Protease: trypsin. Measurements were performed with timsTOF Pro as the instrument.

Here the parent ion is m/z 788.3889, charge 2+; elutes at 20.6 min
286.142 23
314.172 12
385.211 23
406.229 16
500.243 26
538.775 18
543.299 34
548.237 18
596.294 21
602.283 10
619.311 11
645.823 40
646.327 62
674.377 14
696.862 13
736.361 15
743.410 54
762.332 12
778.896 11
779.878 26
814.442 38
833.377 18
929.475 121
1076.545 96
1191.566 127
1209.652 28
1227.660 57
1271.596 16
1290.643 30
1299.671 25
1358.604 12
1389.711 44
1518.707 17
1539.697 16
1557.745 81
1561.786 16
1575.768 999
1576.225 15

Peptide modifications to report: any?
Yes, the following: deamidation on N7.

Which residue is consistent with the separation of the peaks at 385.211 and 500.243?
The residue matching the gap of 115.032 is aspartate (D), residue mass 115.027.

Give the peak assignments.
mz,ion
406.229,y4
543.299,y5
743.410,y7
814.442,y8
929.475,y9
1076.545,y10
538.775,y10 2+
1191.566,y11
596.294,y11 2+
1290.643,y12
645.823,y12 2+
1389.711,y13
286.142,b3
385.211,b4
500.243,b5
762.332,b7
833.377,b8
1271.596,b12
779.878,p-NH3 2+
1575.768,p
314.172,internal VVD
646.327,y12 2+ iso1

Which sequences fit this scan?
  GEVVDFN[Deamidated]ASIHTSAK (high, 99%)

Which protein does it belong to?
Annexin (Annexin) Family (AM588_10000439, A0A0W8CFB9), residues 150 to 164 (other genes whose proteins hold it: 1).